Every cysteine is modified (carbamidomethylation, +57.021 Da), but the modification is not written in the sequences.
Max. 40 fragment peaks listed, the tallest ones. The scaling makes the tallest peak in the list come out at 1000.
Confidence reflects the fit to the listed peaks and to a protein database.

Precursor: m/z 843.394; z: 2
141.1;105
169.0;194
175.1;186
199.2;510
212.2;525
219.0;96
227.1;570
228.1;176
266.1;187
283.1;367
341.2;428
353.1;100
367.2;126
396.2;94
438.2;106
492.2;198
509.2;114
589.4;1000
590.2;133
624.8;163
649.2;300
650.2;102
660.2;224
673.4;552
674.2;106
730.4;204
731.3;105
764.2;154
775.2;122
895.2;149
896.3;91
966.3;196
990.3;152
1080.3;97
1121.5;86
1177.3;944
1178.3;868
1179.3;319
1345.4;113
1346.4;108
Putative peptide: LLNPAPNAMDTEEDR
Match probability: 0.99
Modified residues: none
Cleavages seen: 10 of 14
Organism: Drosophila melanogaster
Measured neutral mass: 1684.773 Da
Order not fixed by the main ion series: T11-D14
Labelled peaks:
| m/z | ion |
|---|---|
| 175.1 | y1 |
| 649.2 | y5 |
| 764.2 | y6 |
| 895.2 | y7 |
| 966.3 | y8 |
| 1080.3 | y9 |
| 1177.3 | y10 |
| 589.4 | y10++ |
| 624.8 | y11++ |
| 1345.4 | y12 |
| 673.4 | y12++ |
| 730.4 | y13++ |
| 227.1 | b2 |
| 341.2 | b3 |
| 438.2 | b4 |
| 509.2 | b5 |
| 492.2 | b5-NH3 |
| 199.2 | a2 |
| 650.2 | y5 iso1 |
| 896.3 | y7 iso1 |
| 1178.3 | y10 iso1 |
| 1346.4 | y12 iso1 |

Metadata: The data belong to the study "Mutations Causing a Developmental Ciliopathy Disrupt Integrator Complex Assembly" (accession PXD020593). The study's record names Drosophila melanogaster and Homo sapiens. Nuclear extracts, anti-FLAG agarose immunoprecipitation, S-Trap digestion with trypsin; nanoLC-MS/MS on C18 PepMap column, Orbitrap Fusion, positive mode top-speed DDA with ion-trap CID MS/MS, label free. Recorded for this sample: strain: S2. Digestion: trypsin. The spectra were recorded on Orbitrap Fusion. Expect fragment mass errors of up to 0.5 m/z.